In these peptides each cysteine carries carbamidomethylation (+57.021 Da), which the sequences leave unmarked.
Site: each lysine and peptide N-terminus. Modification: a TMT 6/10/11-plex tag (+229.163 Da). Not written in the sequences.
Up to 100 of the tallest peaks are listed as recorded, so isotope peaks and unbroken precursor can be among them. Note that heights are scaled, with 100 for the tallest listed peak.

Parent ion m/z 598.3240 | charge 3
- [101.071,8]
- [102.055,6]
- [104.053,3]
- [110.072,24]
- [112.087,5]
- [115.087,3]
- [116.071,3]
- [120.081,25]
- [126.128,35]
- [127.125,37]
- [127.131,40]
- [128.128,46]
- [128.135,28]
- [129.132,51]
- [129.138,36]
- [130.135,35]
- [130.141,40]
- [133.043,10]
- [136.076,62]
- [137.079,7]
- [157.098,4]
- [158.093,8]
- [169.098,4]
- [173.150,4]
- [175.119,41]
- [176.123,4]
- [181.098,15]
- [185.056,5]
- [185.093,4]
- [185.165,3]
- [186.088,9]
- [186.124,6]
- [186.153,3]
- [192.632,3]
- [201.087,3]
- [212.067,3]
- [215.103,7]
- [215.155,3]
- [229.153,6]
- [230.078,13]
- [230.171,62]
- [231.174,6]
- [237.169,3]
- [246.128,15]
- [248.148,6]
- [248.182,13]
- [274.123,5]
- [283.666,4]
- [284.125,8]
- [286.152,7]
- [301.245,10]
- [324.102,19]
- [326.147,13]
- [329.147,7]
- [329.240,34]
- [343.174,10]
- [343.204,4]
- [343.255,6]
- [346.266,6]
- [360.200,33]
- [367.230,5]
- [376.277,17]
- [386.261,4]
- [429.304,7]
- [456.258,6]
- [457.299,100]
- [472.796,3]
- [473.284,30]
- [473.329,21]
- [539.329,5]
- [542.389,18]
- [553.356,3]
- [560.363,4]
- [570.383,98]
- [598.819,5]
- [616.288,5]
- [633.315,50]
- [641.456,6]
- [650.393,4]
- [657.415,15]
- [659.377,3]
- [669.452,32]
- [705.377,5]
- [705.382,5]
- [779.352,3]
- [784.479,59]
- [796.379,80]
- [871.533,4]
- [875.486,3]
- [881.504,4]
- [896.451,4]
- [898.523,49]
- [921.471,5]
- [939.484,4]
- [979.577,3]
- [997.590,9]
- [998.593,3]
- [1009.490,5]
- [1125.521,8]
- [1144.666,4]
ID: VQLVDNVYCIGQR
Match confidence: almost certain
Next best: nothing close
Modified residues: only the fixed ones
Monoisotopic mass: 1791.9504 Da
Matched intensity: 80%
Bonds covered: 11 of 12
Precursor neutral mass: 1791.950 Da
Annotation: 175.119 (y1), 360.200 (y3), 473.284 (y4), 633.315 (y5), 796.379 (y6), 1009.490 (y8), 329.240 (b1), 457.299 (b2), 570.383 (b3), 669.452 (b4), 784.479 (b5), 898.523 (b6), 997.590 (b7), 158.093 (y1-NH3), 286.152 (y2-NH3), 343.174 (y3-NH3), 456.258 (y4-NH3), 616.288 (y5-NH3), 779.352 (y6-NH3), 553.356 (b3-NH3), 979.577 (b7-H2O), 301.245 (a1), 429.304 (a2), 542.389 (a3), 641.456 (a4), 186.088 (int. GQ), 215.103 (int. VD), 230.078 (int. DN), 246.128 (int. CI-CO), 274.123 (int. CI), 324.102 (int. YC), 329.147 (int. VDN), 101.071 (imm(Q)), 112.087 (imm(R-NH3)), 133.043 (imm(C(cam))), 136.076 (imm(Y)), 230.171 (intact tag), 126.128 (reporter ion), 127.125 (reporter ion), 127.131 (reporter ion), 128.128 (reporter ion), 128.135 (reporter ion), 129.132 (reporter ion), 129.138 (reporter ion), 130.135 (reporter ion), 130.141 (reporter ion), 137.079 (imm(Y) isotope), 176.123 (y1 isotope), 231.174 (intact tag isotope), 998.593 (b7 isotope)

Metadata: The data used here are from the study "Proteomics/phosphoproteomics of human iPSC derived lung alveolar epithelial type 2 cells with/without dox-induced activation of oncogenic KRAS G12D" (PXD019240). Source species: Homo sapiens. Experimental condition: strain: iPSC line with NKX2-1 GFP and SFTPC tdTomato reporters; material: iPSC-derived alveolar epithelial type 2 cells; genotype: doxycycline-inducible KRAS G12D in AAVS1; extract: whole proteome; tmt mix: doxycycline vs vehicle. The peptides result from digestion with trypsin. The experiment used Q Exactive HF-X as its mass spectrometer. The peak lists were processed by MaxQuant, which moves fragments of known charge to their 1+ m/z.